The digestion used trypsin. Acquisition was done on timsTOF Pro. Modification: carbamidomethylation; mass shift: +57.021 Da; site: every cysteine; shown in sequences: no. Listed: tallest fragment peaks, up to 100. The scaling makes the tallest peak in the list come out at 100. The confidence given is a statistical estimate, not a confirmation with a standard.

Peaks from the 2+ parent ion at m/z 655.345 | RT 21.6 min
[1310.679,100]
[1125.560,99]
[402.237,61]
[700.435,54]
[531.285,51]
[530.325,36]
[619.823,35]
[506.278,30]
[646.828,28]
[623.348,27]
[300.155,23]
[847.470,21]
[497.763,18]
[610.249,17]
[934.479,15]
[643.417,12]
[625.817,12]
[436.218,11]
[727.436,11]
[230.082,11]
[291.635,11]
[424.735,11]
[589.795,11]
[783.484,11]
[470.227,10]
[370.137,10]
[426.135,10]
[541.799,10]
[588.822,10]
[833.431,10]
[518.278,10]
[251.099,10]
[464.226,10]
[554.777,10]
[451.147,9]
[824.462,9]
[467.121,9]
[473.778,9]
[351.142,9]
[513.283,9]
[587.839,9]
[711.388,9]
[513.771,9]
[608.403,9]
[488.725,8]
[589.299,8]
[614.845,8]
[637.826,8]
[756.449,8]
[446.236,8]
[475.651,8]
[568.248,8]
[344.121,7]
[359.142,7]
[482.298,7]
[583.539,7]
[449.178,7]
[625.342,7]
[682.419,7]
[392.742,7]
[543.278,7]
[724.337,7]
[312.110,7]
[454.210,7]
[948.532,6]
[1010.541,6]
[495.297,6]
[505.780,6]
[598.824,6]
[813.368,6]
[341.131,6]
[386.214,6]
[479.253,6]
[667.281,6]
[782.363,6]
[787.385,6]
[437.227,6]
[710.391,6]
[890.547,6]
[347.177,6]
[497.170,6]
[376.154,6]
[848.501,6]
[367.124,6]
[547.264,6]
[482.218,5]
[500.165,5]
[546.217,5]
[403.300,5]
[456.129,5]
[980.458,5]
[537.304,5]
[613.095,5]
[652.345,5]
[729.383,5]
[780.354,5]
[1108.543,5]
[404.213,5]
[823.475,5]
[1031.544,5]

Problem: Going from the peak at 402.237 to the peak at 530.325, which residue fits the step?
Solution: Here the gap is 128.088, a match for lysine (K) with its residue mass of 128.095.

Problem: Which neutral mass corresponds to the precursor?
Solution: 1308.675 Da, obtained as 2 × (m/z − 1.00728).

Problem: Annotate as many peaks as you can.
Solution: y4 = 402.24, y5 = 530.33, y6 = 643.42, y7 = 700.44, y8 = 847.47, y9 = 1010.54, y9²⁺ = 505.78, y10 = 1125.56, y11²⁺ = 619.82, b3 = 300.16, b5 = 610.25, b6 = 667.28, b7 = 780.35, y7-H2O = 682.42, y10-NH3 = 1108.54, y10-NH3²⁺ = 554.78, prec-CH4SO²⁺ = 623.35, prec-NH3²⁺ = 646.83, internal-DYM(+15.99) = 426.14

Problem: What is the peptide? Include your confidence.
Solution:
#1 ALDYM(+15.99)GLKPGTK - very high, 99%

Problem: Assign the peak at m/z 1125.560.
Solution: The ion at m/z 1125.560 is y10, corresponding to the last 10 residues (DYMGLKPGTK), charge 1+.

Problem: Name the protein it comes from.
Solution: 3-isopropylmalate dehydratase large subunit (leuC, Q57AZ0), residues 325 to 336.

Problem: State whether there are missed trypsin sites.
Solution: None were missed.